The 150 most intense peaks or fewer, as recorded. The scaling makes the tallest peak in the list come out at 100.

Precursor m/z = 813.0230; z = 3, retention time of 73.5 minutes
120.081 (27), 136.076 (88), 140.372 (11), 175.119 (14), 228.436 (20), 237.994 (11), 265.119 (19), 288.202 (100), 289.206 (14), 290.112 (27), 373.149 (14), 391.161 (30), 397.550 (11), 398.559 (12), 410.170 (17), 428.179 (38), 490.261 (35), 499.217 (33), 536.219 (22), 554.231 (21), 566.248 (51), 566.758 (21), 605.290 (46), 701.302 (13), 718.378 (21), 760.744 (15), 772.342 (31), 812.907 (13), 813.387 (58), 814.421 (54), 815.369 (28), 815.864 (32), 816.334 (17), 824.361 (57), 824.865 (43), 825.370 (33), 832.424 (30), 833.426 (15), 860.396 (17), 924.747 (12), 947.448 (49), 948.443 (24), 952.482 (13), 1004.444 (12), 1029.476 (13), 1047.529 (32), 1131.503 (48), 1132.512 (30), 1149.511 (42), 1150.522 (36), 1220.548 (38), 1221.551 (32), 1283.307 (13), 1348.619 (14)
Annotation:
288.20,y2
136.08,imm. Y
824.36,y14^2
566.25,y9-H2O^2
947.45,y8
1131.50,y9-H2O
605.29,y5
824.87,y14^2 M+1
1149.51,y9
428.18,int YTY
1220.55,y10
1150.52,y9 M+1
490.26,y4
499.22,int PSNEA
825.37,y14^2 M+2
815.86,y14-NH3^2
1221.55,y10 M+1
772.34,b7-H2O
1132.51,y9-H2O M+1
832.42,y7
391.16,b4-H2O
815.37,y14-H2O^2
120.08,imm. F
290.11,b3-H2O
718.38,y6
554.23,b5-H2O
566.76,y9-NH3^2
265.12,int YT
410.17,int YTY-H2O
833.43,y7 M+1
289.21,y2 M+1
175.12,y1
701.30,b6-H2O
Assignment: GSYTYFAPSNEAW(ox)DNLDSDIR 0.90
Mods: oxidation on W13
Molecular formula: C107H149N27O39
Monoisotopic mass: 2436.0506 Da

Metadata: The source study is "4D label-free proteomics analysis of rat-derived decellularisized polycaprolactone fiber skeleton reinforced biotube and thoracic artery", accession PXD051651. The biological material was derived from Rattus norvegicus. Protease for the digest: trypsin. Instrument: Orbitrap Fusion (fragmentation by HCD).